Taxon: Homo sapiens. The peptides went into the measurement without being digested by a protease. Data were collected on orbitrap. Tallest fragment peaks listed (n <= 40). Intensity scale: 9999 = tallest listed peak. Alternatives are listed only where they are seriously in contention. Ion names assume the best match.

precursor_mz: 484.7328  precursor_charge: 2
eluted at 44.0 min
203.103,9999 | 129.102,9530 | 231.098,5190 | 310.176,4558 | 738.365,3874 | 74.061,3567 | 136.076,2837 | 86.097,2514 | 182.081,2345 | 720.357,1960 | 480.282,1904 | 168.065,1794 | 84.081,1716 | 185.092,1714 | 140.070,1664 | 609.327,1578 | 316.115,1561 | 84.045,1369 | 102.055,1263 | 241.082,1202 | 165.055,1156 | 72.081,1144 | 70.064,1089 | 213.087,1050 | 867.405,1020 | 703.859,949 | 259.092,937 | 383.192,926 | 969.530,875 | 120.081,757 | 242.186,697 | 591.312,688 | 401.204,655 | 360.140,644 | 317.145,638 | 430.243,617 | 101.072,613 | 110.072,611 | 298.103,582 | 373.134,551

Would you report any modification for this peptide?
No, there is none to report.

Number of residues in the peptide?
Length: 8 residues.

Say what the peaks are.
182.081 = y1; 310.176 = y2; 480.282 = y4; 609.327 = y5; 738.365 = y6; 867.405 = y7; 231.098 = b2; 360.140 = b3; 591.312 = y5-H2O; 720.357 = y6-H2O; 213.087 = b2-H2O; 74.061 = a1; 203.103 = a2; 241.082 = internal EE-H2O; 242.186 = internal LK; 259.092 = internal EE; 298.103 = internal EEG-H2O; 316.115 = internal EEG; 84.045 = imm(E-H2O); 84.081 = imm(K-NH3); 86.097 = imm(L/I); 102.055 = imm(E); 136.076 = imm(Y)

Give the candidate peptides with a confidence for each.
TEEEGLKY
Estimated confidence: 99%
Other contenders: none found

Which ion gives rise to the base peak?
The signal at m/z 203.103 is annotated a2: the first 2 residues (TE), charge 1+, minus CO.

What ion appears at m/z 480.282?
The ion at m/z 480.282 is y4, corresponding to the last 4 residues (GLKY), charge 1+.